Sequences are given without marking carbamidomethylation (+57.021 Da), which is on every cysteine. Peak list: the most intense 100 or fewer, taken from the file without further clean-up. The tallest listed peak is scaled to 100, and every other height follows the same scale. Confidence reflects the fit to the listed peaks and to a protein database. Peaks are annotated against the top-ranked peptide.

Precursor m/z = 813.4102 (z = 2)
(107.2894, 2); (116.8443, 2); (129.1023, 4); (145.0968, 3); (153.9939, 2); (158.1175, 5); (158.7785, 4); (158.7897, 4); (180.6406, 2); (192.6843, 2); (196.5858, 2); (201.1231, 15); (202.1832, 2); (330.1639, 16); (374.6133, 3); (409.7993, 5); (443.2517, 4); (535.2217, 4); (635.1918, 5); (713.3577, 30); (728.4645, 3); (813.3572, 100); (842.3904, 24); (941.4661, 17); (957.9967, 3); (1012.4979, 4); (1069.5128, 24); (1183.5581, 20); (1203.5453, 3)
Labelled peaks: 201.1231 is b2 | 330.1639 is b3 | 443.2517 is b4 | 713.3577 is y7 | 842.3904 is y8 | 941.4661 is y9 | 1012.4979 is y10 | 1069.5128 is y11 | 1183.5581 is y12
What it could be: {"SLELNGAVEPSEGAPR": "very strong"}
Modified residues: none | Theoretical neutral mass: 1624.8057 Da | Mass error: +0.1 ppm | Share of listed intensity explained: 49% | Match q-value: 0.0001 | Protein: Striatin-4 (STRN4, Q9NRL3) | Protein positions: 206-221 | Taxon: Homo sapiens | Measured neutral mass: 1624.806 Da | Residues the ladder does not order: S1-L2, P10-R16

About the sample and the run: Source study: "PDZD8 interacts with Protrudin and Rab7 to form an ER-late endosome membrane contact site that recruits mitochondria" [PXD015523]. Source species: Homo sapiens. Sample conditions: strain: HCT116; material: cells; treatment: DSP crosslinking; extract: immunoprecipitation, on-bead tryptic digest. Digest: trypsin. The instrument was Q Exactive Plus. Fragments with a clear isotope pattern were recalculated as singly charged ions.